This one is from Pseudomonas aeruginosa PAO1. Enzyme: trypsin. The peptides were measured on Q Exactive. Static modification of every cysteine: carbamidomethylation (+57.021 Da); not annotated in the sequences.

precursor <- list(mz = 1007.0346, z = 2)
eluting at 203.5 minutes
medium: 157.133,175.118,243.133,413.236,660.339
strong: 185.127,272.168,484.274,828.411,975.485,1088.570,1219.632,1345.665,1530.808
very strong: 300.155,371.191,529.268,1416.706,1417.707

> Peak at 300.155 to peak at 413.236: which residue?
Measured gap 113.081 versus residue mass 113.084: a match to leucine or isoleucine (L/I).

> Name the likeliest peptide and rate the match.
1) IDALALAQELFALDEGAPR (prob. 0.98)

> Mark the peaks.
QEL internal 371.191, y13 M+1 1417.707, b3 300.155, y5 529.268, y13 1416.706, b5 484.274, y12 1345.665, y9 975.485, AL internal 185.127, y8 828.411, y2 272.168, y10 1088.570, b4 413.236, EL internal 243.133, AL-CO internal 157.133, y1 175.118

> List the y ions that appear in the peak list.
y1, y2, y5, y8, y9, y10, y12 and y13.

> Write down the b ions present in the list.
b3, b4 and b5.